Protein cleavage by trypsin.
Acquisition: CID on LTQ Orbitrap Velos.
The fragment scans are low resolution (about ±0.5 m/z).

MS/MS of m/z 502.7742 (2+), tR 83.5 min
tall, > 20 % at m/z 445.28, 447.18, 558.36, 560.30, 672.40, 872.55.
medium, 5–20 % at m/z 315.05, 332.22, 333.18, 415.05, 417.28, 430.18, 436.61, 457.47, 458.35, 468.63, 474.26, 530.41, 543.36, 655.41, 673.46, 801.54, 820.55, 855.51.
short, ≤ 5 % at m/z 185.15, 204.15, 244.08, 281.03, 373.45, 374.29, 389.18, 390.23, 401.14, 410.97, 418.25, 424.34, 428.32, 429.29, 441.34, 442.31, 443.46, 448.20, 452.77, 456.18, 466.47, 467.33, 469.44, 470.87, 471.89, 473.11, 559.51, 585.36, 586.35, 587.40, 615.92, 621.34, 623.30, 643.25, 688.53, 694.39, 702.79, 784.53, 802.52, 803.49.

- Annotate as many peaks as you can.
  y2 +AN (204.15), y3 +E (333.18), y4 +N (447.18), y5 +L (560.30), y7 +FI (820.55), b2 +AI (185.15), b3 +F (332.22), b4 +I (445.28), b5 +L (558.36), b6 +N (672.40), b7 +E (801.54), b8 +A (872.55), y4-H2O (429.29), y4-NH3 (430.18), b7-NH3 (784.53), b8-NH3 (855.51), a4 (417.28), a5 (530.41), y4 iso1 (448.20), b5 iso1 (559.51)

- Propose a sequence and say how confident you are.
  AIFILNEAN
Certainty: secure
Other candidates: none

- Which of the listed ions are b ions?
  b2, b3, b4, b5, b6, b7 and b8.

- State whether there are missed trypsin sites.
  Zero.